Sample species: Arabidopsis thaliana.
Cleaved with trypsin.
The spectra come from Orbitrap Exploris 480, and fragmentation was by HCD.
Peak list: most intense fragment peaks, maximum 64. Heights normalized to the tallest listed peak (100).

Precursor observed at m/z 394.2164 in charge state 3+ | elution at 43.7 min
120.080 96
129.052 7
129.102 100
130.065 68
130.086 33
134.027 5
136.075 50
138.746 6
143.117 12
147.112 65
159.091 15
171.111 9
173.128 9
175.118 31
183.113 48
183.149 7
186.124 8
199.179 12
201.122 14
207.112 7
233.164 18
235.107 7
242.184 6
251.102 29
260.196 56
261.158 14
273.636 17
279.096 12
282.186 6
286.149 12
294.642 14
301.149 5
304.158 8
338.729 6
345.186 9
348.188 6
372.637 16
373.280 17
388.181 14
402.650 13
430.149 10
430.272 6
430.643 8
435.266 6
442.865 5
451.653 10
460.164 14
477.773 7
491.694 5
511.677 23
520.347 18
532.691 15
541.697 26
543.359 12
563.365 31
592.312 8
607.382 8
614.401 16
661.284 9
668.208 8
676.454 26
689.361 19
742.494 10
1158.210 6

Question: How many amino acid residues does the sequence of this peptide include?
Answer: 10 residues in total.

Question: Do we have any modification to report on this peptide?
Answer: None to report.

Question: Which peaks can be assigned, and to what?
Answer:
- 120.080: Imm-F
- 129.102: y1-H2O
- 130.086: y1-NH3
- 147.112: y1
- 159.091: Imm-W
- 242.184: y2-H2O
- 260.196: y2
- 301.149: internal GKD
- 348.188: internal SFI
- 373.280: y3
- 388.181: b4
- 520.347: y4
- 607.382: y5

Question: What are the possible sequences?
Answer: SGKDWSFILK (confident)